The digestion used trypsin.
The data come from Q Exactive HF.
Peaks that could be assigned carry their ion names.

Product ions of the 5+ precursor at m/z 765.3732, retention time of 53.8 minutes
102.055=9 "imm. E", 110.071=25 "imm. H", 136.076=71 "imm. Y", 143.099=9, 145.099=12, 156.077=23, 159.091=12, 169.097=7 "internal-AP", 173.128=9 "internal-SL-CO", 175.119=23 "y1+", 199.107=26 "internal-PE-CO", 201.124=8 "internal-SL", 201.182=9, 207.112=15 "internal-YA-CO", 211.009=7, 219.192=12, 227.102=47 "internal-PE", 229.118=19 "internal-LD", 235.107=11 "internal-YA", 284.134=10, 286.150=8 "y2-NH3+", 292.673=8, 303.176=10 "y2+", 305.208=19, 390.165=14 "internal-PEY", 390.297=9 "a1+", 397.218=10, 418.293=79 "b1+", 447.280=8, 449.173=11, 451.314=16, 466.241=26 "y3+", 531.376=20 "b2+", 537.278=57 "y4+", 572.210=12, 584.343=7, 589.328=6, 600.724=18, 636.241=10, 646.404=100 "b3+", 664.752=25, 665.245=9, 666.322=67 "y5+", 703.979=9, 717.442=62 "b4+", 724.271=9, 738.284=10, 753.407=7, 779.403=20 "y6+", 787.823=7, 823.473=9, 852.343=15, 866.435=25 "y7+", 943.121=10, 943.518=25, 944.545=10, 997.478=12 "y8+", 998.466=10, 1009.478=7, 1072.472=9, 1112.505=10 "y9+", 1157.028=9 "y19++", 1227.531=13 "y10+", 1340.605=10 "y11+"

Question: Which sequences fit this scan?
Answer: (+304.21)-ILDAPEYASFVGIHEHDHFLDDMSLEAYQR
Chance of being right: 99%
Competing matches: n/a

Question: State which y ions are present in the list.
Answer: y1, y2, y3, y4, y5, y6, y7, y8, y9, y10, y11 and y19.

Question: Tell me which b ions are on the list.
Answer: b1, b2, b3 and b4.

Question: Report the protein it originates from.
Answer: DUF885 domain-containing protein (C7M84_006195, A0A423TFI1), residues 39 to 68.